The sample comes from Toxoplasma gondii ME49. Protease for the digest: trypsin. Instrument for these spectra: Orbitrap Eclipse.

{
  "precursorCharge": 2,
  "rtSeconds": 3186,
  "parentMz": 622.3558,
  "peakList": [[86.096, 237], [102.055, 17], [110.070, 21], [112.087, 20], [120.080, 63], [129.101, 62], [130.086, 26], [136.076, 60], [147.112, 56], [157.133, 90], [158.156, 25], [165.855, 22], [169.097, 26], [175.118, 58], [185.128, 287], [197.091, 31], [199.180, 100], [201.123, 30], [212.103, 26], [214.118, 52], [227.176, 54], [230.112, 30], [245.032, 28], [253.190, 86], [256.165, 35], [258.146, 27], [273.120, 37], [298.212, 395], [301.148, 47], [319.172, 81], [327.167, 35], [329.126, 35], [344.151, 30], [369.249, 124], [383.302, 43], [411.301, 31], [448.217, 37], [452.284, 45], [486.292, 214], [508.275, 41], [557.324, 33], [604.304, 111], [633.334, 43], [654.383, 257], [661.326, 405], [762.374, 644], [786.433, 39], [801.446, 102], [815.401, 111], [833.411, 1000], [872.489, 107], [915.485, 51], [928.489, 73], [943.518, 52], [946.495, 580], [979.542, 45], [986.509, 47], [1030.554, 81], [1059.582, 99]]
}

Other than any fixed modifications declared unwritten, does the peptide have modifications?
No, none.

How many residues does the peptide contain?
13 residues.

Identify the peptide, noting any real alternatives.
LAIIATGGVESGR
Chance of being right: 0.99
Alternatives: -

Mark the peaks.
* 833.41 = y9
* 762.37 = y8
* 946.50 = y10
* 661.33 = y7
* 298.21 = b3
* 185.13 = b2
* 86.10 = L/I immonium
* 369.25 = int. AIIA
* 815.40 = y9-18
* 604.30 = y6
* 199.18 = int. II-28
* 1059.58 = y11
* 157.13 = a2
* 319.17 = y3
* 928.49 = y10-18
* 175.12 = y1
* 227.18 = int. II
* 214.12 = int. GGV
* 383.30 = a4
* 448.22 = y4
* 411.30 = b4
* 230.11 = int. ATG
* 212.10 = int. ATG-18
* 112.09 = R-17 immonium
* 102.06 = E immonium

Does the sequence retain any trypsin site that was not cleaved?
None present.

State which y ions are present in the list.
y1, y3, y4, y6, y7, y8, y9, y10 and y11.